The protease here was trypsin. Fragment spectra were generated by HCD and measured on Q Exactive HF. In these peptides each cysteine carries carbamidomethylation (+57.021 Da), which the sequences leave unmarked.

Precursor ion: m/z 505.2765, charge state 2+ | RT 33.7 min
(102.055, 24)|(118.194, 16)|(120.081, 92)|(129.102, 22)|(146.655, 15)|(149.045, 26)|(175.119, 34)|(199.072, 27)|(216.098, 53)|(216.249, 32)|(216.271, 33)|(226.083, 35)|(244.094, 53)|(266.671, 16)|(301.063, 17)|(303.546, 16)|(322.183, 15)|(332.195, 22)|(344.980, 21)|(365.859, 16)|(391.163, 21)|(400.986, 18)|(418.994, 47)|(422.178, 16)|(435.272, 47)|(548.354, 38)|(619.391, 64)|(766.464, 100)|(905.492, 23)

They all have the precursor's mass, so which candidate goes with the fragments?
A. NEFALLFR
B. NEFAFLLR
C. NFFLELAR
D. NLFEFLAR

It is A, NEFALLFR. b and y ions matched: 8 for A, 6 for B, 1 for C and 1 for D.

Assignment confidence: 99%
Assigned peaks: y1 175.119; y2 322.183; y3 435.272; y4 548.354; y5 619.391; y6 766.464; b2 244.094; b3 391.163; b2-H2O 226.083; a2 216.098; internal FAL 332.195; imm. E 102.055; imm. F 120.081